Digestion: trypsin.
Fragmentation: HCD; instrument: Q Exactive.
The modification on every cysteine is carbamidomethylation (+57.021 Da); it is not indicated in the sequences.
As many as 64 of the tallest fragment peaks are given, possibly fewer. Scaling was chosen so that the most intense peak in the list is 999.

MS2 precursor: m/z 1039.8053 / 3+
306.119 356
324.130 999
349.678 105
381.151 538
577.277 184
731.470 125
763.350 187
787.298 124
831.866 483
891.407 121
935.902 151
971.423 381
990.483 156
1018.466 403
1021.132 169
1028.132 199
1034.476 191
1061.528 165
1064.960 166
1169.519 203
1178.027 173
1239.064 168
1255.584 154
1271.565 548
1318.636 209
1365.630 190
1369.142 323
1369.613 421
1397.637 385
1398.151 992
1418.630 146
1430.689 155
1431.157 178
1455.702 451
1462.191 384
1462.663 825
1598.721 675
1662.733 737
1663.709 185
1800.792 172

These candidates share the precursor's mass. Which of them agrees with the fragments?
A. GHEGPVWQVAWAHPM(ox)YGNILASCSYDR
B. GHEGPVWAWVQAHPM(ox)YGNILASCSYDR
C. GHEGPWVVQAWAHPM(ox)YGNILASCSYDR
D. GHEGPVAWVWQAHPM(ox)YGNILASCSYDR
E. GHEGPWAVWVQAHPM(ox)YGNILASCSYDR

The answer is GHEGPVWQVAWAHPM(ox)YGNILASCSYDR, option A.

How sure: secure
Matched peaks:
b3-H2O 306.119
b3 324.130
b4 381.151
b6 577.277
b7 763.350
y6 787.298
y14++ 831.866
b8 891.407
y16++ 935.902
y8 971.423
b9 990.483
b10 1061.528
y20-NH3++ 1169.519
y20++ 1178.027
y11 1255.584
b12 1318.636
y23++ 1369.142
y24++ 1397.637
y12 1418.630
b13 1455.702
y25++ 1462.191
y14-CH4SO 1598.721
y14 1662.733